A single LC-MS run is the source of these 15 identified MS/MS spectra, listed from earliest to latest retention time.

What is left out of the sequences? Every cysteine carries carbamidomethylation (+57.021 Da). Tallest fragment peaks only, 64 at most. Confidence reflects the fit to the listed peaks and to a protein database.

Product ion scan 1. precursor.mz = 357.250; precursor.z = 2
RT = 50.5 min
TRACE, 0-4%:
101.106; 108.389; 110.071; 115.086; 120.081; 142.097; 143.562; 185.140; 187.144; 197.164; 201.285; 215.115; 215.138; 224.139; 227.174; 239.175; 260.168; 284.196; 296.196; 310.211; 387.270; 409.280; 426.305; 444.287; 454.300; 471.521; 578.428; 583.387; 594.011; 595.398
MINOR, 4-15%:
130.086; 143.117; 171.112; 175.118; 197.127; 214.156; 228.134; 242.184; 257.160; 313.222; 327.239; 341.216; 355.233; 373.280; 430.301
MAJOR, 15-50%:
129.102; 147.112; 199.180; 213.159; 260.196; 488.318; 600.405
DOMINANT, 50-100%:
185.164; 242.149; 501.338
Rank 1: IVAGLLK
Confidence in the match: confident, 99%
Molecular formula: C34H64N8O8 | Monoisotopic mass: 712.4847 Da | Measured neutral mass: 712.485 Da
Peaks accounted for:
101.106	immonium K
129.102	y1-H2O
130.086	y1-NH3
143.117	int(VA-CO)
147.112	y1
171.112	int(VA)
185.164	a2
199.180	int(LL-CO)
213.159	b2
227.174	int(LL)
228.134	int(VAG)
242.149	int(AGL)
242.184	y2-H2O
260.196	y2
284.196	b3
313.222	a4
341.216	b4
355.233	int(AGLL)
373.280	y3
426.305	a5
430.301	y4
454.300	b5
501.338	y5
600.405	y6

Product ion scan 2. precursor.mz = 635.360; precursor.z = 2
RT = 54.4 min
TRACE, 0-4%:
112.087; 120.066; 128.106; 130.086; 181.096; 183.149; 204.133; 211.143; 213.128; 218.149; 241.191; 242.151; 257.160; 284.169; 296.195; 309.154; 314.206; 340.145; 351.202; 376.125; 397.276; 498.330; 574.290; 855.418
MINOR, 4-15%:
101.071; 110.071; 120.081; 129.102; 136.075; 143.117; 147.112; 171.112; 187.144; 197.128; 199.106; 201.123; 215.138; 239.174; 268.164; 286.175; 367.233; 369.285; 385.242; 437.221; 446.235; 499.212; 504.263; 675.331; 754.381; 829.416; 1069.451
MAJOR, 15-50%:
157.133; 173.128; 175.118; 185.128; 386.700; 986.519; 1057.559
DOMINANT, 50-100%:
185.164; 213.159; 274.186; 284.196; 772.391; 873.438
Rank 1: IVAITPTQGDVR
Confidence in the match: confident, 99%
Molecular formula: C55H96N16O18 | Monoisotopic mass: 1268.7089 Da | Measured neutral mass: 1268.705 Da
Peaks accounted for:
101.071	immonium Q
112.087	immonium R-NH3
143.117	int(VA-CO)
157.133	int(AI-CO)
171.112	int(VA)
175.118	y1
181.096	int(TP-H2O)
185.128	int(AI)
185.164	a2
187.144	int(IT-CO)
197.128	int(IT-H2O)
199.106	int(TP)
213.159	b2
215.138	int(IT)
257.160	y2-NH3
268.164	int(AIT-H2O)
274.186	y2
284.196	b3
286.175	int(AIT)
369.285	a4
385.242	int(VAIT)
386.700	y7^2+
397.276	b4
437.221	y8^2+
446.235	y4
498.330	b5
499.212	int(PTQGD)
574.290	y5
754.381	y7-H2O
772.391	y7
873.438	y8
986.519	y9
1057.559	y10

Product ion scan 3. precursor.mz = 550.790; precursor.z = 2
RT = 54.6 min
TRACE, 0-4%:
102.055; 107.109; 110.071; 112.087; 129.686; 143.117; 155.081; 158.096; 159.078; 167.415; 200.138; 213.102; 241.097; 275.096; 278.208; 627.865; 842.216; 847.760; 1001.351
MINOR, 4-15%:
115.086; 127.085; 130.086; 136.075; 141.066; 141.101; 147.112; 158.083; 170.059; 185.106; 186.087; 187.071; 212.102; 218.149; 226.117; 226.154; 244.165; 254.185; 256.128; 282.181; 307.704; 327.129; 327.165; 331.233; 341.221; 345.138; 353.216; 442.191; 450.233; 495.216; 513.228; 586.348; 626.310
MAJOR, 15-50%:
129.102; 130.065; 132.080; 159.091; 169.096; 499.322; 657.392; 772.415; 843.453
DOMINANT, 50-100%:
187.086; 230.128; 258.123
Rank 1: AWADASPAIAK
Confidence in the match: confident, 98%
Molecular formula: C50H77N13O15 | Monoisotopic mass: 1099.5662 Da | Measured neutral mass: 1099.565 Da
Peaks accounted for:
129.102	y1-H2O
130.086	y1-NH3
141.101	int(PA-CO)
147.112	y1
159.091	immonium W
169.096	int(PA)
187.071	int(AD)
200.138	y2-H2O
218.149	y2
230.128	a2
256.128	int(ASP)
258.123	b2
282.181	int(PAI)
327.165	int(ASPA)
331.233	y3
345.138	int(ADAS)
353.216	int(PAIA)
499.322	y5
586.348	y6
657.392	y7
772.415	y8
843.453	y9

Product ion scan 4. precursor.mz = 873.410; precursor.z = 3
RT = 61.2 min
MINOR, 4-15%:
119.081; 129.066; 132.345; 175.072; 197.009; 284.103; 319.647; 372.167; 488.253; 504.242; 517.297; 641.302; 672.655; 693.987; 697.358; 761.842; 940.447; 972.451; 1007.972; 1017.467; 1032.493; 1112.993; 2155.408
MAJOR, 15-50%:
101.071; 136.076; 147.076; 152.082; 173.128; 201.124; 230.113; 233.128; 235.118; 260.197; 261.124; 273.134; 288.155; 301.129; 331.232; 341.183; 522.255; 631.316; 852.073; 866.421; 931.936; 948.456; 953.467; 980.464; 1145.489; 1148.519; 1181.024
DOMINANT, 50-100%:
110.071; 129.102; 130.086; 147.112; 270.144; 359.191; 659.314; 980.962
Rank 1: SSLAYHPYLNAQQQSHEM(ox)ADALK
Confidence in the match: confident, 99%
Molecular formula: C113H172N32O38S | Monoisotopic mass: 2617.2231 Da | Measured neutral mass: 2617.208 Da
Peaks accounted for:
101.071	immonium Q
110.071	immonium H
129.102	y1-H2O
130.086	y1-NH3
136.076	immonium Y
147.076	a2
147.112	y1
173.128	int(SL-CO)
175.072	b2
201.124	int(SL)
233.128	int(PY-CO)
235.118	int(HP)
260.197	y2
261.124	int(PY)
270.144	b3-H2O
273.134	int(YH-CO)
288.155	b3
301.129	int(YH)
331.232	y3
341.183	b4-H2O
359.191	b4
372.167	int(AYH)
488.253	int(PYLN)
504.242	b5-H2O
517.297	y5
522.255	b5
631.316	a6
641.302	b6-H2O
659.314	b6
931.936	y16^2+
953.467	y9-CH4SO
980.464	y17^2+
980.962	y17^2+ M+1
1017.467	y9

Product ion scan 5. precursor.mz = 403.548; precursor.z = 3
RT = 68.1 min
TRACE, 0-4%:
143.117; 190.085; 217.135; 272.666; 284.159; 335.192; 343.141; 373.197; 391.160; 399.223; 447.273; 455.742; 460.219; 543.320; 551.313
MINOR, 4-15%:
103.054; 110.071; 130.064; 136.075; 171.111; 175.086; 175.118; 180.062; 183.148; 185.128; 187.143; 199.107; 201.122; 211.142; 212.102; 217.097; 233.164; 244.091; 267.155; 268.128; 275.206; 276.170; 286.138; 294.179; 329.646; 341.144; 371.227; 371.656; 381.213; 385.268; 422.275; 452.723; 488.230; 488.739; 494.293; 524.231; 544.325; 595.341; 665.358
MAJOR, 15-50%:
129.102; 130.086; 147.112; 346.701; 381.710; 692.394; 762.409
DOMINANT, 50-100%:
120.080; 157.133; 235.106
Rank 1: AIDFPNEFKK
Confidence in the match: confident, 99%
Molecular formula: C57H85N13O16 | Monoisotopic mass: 1207.6237 Da | Measured neutral mass: 1207.622 Da
Peaks accounted for:
120.080	immonium F
129.102	y1-H2O
130.086	y1-NH3
147.112	y1
157.133	a2
185.128	b2
212.102	int(PN)
244.091	int(NE)
267.155	y4-H2O^2+
275.206	y2
276.170	int(FK)
341.144	int(PNE)
373.197	y6-NH3^2+
381.710	y6^2+
391.160	int(NEF)
422.275	y3
551.313	y4
665.358	y5
762.409	y6

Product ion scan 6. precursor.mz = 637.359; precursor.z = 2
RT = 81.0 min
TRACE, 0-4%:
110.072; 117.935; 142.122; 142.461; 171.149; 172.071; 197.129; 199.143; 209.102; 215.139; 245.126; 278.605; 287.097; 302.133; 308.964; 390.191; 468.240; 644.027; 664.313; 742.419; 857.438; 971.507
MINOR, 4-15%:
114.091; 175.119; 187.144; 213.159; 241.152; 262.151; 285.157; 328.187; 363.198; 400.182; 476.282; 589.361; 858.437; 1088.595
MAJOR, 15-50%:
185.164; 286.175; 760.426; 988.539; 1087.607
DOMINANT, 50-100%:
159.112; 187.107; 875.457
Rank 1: SVVIDGNLITSR
Confidence in the match: confident, 99%
Molecular formula: C54H96N16O19 | Monoisotopic mass: 1272.7038 Da | Measured neutral mass: 1272.703 Da
Peaks accounted for:
159.112	a2
171.149	int(VV-CO)
172.071	int(GN)
175.119	y1
185.164	int(VI-CO)
187.107	b2
187.144	int(IT-CO)
197.129	int(IT-H2O)
199.143	int(VV)
213.159	int(VI)
215.139	int(IT)
245.126	y2-NH3
262.151	y2
285.157	int(GNL)
286.175	b3
287.097	int(DGN)
328.187	int(VID)
363.198	y3
400.182	int(IDGN)
476.282	y4
589.361	y5
742.419	y7-H2O
760.426	y7
857.438	y8-H2O
858.437	y8-NH3
875.457	y8
971.507	y9-NH3
988.539	y9
1087.607	y10

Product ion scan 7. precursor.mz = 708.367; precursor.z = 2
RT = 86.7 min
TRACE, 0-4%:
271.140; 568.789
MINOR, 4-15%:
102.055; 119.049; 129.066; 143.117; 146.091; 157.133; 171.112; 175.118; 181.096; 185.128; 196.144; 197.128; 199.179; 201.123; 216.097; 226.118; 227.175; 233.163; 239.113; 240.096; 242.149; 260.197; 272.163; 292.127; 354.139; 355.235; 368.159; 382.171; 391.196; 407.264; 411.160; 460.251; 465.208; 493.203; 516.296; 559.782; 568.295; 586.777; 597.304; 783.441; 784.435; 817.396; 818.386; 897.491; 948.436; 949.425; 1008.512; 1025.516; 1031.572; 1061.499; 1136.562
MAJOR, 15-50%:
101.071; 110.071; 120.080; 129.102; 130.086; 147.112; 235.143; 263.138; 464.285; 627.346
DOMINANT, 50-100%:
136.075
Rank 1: ILQIMGYHGLDR
Confidence in the match: probable, 90%
Molecular formula: C63H102N18O17S | Monoisotopic mass: 1414.7391 Da | Measured neutral mass: 1414.719 Da
Peaks accounted for:
101.071	immonium Q
110.071	immonium H
136.075	immonium Y
175.118	y1
199.179	a2
227.175	b2
355.235	b3
460.251	y4
586.777	y10-NH3^2+
597.304	y5
817.396	y7
948.436	y8
1061.499	y9

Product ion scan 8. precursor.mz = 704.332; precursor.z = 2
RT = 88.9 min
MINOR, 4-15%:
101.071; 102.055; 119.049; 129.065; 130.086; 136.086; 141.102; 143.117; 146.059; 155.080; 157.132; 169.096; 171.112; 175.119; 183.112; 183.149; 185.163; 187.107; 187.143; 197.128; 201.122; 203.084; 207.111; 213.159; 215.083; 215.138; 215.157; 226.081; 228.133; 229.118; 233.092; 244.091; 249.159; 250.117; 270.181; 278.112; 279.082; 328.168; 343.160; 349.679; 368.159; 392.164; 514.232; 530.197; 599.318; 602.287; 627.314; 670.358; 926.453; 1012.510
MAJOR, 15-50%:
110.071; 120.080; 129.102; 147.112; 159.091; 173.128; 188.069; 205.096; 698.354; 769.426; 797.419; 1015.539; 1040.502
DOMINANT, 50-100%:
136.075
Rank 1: RGEGNIAVENYW
Confidence in the match: confident, 99%
Molecular formula: C62H90N18O20 | Monoisotopic mass: 1406.6579 Da | Measured neutral mass: 1406.649 Da
Peaks accounted for:
102.055	immonium E
136.075	immonium Y
159.091	immonium W
205.096	y1
226.081	int(GEG-H2O)
244.091	int(GEG)
343.160	int(VEN)
349.679	b7^2+
368.159	y2
514.232	b5
599.318	a6
602.287	b11^2+
627.314	b6
670.358	a7
698.354	b7
769.426	a8
797.419	b8
926.453	b9
1012.510	a10
1040.502	b10

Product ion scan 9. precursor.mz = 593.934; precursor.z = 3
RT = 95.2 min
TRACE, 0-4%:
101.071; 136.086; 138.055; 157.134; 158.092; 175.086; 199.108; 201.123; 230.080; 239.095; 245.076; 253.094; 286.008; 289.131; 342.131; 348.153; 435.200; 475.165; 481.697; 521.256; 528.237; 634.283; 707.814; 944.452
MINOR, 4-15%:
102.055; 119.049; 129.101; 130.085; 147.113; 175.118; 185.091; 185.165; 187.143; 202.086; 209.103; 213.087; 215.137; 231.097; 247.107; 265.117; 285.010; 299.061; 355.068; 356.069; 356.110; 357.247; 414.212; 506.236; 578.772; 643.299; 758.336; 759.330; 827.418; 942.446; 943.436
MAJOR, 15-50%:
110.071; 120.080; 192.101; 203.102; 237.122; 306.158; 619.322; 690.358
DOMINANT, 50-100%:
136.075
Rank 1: YTTEEDVDHAIAEMR
Confidence in the match: confident, 99%
Molecular formula: C74H114N20O29S | Monoisotopic mass: 1778.7781 Da | Measured neutral mass: 1778.780 Da
Peaks accounted for:
102.055	immonium E
110.071	immonium H
136.075	immonium Y
158.092	y1-NH3
175.118	y1
185.091	int(TT-H2O)
203.102	int(TT)
209.103	int(HA)
213.087	int(TE-H2O)
231.097	int(TE)
237.122	a2
245.076	int(ED)
247.107	b2-H2O
253.094	int(DH)
265.117	b2
289.131	y2-NH3
306.158	y2
348.153	b3-H2O
414.212	y7^2+
435.200	y3
475.165	int(TEED)
506.236	y4
521.256	y9^2+
578.772	y10^2+
619.322	y5
634.283	y11-H2O^2+
643.299	y11^2+
690.358	y6
707.814	y12^2+
758.336	y13^2+
827.418	y7
942.446	y8

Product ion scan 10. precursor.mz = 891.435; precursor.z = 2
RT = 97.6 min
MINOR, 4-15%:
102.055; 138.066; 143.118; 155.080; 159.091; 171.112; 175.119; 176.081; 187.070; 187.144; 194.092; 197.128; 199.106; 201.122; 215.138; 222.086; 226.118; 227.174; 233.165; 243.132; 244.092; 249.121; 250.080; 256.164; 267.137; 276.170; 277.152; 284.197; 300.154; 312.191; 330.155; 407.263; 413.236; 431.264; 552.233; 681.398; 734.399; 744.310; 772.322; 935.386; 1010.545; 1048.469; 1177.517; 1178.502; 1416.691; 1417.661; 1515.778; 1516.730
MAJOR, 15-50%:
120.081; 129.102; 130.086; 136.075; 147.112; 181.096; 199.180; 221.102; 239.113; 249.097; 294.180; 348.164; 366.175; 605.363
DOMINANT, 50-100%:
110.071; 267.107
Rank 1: HEVGEGYYIEPTIFK
Confidence in the match: confident, 99%
Molecular formula: C84H120N18O25 | Monoisotopic mass: 1780.8672 Da | Measured neutral mass: 1780.855 Da
Peaks accounted for:
102.055	immonium E
110.071	immonium H
120.081	immonium F
129.102	y1-H2O
130.086	y1-NH3
136.075	immonium Y
147.112	y1
171.112	int(PT-CO)
181.096	int(PT-H2O)
187.070	int(GE)
187.144	int(TI-CO)
197.128	int(TI-H2O)
199.106	int(PT)
215.138	int(TI)
239.113	a2
243.132	int(IE)
244.092	int(GEG)
249.097	b2-H2O
267.107	b2
276.170	y2-H2O
277.152	y2-NH3
294.180	y2
312.191	int(PTI)
348.164	b3-H2O
366.175	b3
407.263	y3
552.233	b5
605.363	y5
734.399	y6
772.322	b7
935.386	b8
1010.545	y8
1048.469	b9
1177.517	b10
1416.691	y12
1515.778	y13

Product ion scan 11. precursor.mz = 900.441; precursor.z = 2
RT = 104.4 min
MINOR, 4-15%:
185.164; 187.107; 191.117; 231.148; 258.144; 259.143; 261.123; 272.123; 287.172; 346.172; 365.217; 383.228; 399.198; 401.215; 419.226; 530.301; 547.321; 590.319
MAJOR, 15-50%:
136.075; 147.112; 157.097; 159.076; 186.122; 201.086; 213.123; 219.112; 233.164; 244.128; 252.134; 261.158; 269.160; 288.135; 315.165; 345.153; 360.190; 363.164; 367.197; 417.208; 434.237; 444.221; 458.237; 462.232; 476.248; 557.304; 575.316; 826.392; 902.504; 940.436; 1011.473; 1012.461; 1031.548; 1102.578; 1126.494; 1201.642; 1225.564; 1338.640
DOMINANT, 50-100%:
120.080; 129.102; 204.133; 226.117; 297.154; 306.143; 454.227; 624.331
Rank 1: GVSAFIVDANSDGISYGK
Confidence in the match: confident, 99%
Molecular formula: C79H122N20O28 | Monoisotopic mass: 1798.8737 Da | Measured neutral mass: 1798.867 Da
Peaks accounted for:
120.080	immonium F
129.102	a2
136.075	immonium Y
147.112	y1
157.097	b2
159.076	int(SA)
186.122	y2-H2O
187.107	y2-NH3
191.117	int(AF-CO)
204.133	y2
219.112	int(AF)
226.117	b3-H2O
233.164	int(FI-CO)
244.128	b3
258.144	int(VSA)
261.158	int(FI)
287.172	a4
288.135	int(SAF-H2O)
297.154	b4-H2O
306.143	int(SAF)
315.165	b4
367.197	y3
419.226	int(SAFI)
434.237	a5
444.221	b5-H2O
454.227	y4
462.232	b5
547.321	a6
557.304	b6-H2O
575.316	b6
624.331	y6
826.392	y8
940.436	y9
1011.473	y10
1126.494	y11
1225.564	y12
1338.640	y13

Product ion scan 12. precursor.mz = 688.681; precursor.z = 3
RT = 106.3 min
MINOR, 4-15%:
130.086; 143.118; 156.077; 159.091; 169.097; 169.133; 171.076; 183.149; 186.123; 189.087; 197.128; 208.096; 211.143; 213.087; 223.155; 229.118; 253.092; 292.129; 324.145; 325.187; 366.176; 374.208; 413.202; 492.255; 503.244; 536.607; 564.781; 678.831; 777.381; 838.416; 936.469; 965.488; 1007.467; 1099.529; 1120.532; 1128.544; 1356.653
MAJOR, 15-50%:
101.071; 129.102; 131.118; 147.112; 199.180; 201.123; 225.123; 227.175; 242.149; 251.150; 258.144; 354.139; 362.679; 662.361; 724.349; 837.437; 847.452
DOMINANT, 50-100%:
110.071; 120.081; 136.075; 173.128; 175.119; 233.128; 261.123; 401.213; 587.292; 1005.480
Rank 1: LQTDHIDIYQLHWPER
Confidence in the match: confident, 99%
Molecular formula: C94H138N26O27 | Monoisotopic mass: 2063.0225 Da | Measured neutral mass: 2063.021 Da
Peaks accounted for:
101.071	immonium Q
110.071	immonium H
136.075	immonium Y
159.091	immonium W
175.119	y1
225.123	b2-NH3
242.149	b2
325.187	b3-H2O
354.139	int(TDH)
362.679	y5^2+
366.176	int(DHI)
401.213	y3
564.781	y8^2+
587.292	y4
678.831	y10^2+
724.349	y5
837.437	y6
936.469	b8
965.488	y7
1099.529	b9
1128.544	y8
1356.653	y10

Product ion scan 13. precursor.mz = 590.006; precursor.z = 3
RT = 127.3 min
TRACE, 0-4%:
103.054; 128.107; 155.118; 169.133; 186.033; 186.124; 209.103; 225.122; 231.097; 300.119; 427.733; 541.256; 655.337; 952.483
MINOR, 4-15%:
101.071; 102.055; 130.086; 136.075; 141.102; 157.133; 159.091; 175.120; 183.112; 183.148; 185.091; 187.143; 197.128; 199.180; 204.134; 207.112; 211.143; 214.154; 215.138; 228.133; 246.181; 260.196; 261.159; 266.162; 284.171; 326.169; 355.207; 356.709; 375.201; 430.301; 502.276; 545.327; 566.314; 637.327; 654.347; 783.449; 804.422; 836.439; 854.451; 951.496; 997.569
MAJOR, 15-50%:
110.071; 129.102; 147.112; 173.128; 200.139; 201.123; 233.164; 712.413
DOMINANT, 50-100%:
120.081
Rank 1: QLTESLVTIAPLFAHK
Confidence in the match: probable, 90%
Molecular formula: C82H134N20O23 | Monoisotopic mass: 1766.9931 Da | Measured neutral mass: 1766.996 Da
Peaks accounted for:
101.071	a1
102.055	immonium E
110.071	immonium H
120.081	immonium F
129.102	y1-H2O
130.086	y1-NH3
147.112	y1
173.128	int(SL-CO)
183.112	int(SL-H2O)
183.148	int(PL-CO)
187.143	int(LT-CO)
197.128	int(LT-H2O)
201.123	int(SL)
209.103	int(AH)
211.143	int(PL)
214.154	a2
215.138	int(LT)
225.122	b2-NH3
231.097	int(TE)
233.164	int(LF-CO)
261.159	int(LF)
266.162	y2-H2O
284.171	y2
326.169	b3-NH3
355.207	y3
356.709	y6^2+
502.276	y4
541.256	b5-H2O
654.347	b6-H2O
712.413	y6
783.449	y7
854.451	b8-H2O

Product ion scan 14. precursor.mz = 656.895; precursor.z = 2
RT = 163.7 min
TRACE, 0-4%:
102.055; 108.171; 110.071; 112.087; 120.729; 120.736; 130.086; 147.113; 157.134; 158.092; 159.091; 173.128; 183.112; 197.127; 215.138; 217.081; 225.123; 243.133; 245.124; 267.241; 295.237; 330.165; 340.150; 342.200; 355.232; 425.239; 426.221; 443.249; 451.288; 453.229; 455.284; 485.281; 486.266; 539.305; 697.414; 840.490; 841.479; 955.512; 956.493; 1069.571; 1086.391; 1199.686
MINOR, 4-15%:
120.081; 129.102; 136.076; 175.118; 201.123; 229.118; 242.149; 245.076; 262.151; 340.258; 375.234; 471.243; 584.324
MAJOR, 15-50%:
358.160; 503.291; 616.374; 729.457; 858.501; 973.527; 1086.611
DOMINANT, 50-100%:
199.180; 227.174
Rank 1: LLLDELLQLSR
Confidence in the match: confident, 99%
Molecular formula: C59H105N15O18 | Monoisotopic mass: 1311.7762 Da | Measured neutral mass: 1311.775 Da
Peaks accounted for:
102.055	immonium E
112.087	immonium R-NH3
158.092	y1-NH3
173.128	int(LS-CO)
175.118	y1
183.112	int(LS-H2O)
199.180	a2
201.123	int(LS)
215.138	int(EL-CO)
217.081	int(DE-CO)
225.123	int(EL-H2O)
227.174	b2
229.118	int(LD)
242.149	int(LQ)
243.133	int(EL)
245.076	int(DE)
245.124	y2-NH3
262.151	y2
340.150	int(LDE-H2O)
340.258	b3
342.200	int(LLD)
355.232	int(LLQ)
358.160	int(LDE)
375.234	y3
455.284	b4
471.243	int(LLDE)
485.281	y4-H2O
486.266	y4-NH3
503.291	y4
584.324	b5
616.374	y5
697.414	b6
729.457	y6
840.490	y7-H2O
841.479	y7-NH3
858.501	y7
955.512	y8-H2O
956.493	y8-NH3
973.527	y8
1086.611	y9
1199.686	y10

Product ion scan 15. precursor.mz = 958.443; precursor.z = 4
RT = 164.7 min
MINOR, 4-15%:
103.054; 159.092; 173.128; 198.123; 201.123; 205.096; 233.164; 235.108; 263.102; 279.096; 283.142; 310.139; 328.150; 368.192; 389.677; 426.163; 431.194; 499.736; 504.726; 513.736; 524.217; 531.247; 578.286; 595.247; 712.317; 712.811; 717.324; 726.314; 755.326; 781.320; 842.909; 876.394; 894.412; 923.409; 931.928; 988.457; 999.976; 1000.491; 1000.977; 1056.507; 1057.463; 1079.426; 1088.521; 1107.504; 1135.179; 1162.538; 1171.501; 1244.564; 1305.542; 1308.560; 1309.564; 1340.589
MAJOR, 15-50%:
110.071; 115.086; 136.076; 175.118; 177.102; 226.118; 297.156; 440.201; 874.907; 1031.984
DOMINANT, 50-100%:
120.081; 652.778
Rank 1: GFPQAASAHDTFYDFISLNPETLHNYLWAM(ox)SDR
Confidence in the match: probable, 90%
Molecular formula: C174H244N44O53S | Monoisotopic mass: 3829.7471 Da | Measured neutral mass: 3829.743 Da
Peaks accounted for:
110.071	immonium H
120.081	immonium F
136.076	immonium Y
159.092	immonium W
173.128	int(IS-CO)
175.118	y1
177.102	a2
198.123	int(PQ-CO)
201.123	int(IS)
205.096	b2
226.118	int(PQ)
235.108	int(DF-CO)
263.102	int(DF)
279.096	int(YD)
297.156	int(PQA)
310.139	int(PET-H2O)
328.150	int(PET)
368.192	int(PQAA)
426.163	int(FYD)
524.217	y4
531.247	y5-CH4SO
578.286	int(PETLH)
595.247	y5
717.324	y6-CH4SO
781.320	y6
874.907	y14^2+
876.394	y7-H2O
894.412	y7
923.409	y15-NH3^2+
931.928	y15^2+
988.457	y16^2+
999.976	y17-CH4SO^2+
1031.984	y17^2+
1057.463	y8
1088.521	y18^2+
1171.501	y9
1308.560	y10
1309.564	y10 M+1

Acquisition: Protease: trypsin. Which instrument and fragmentation? Q Exactive and HCD.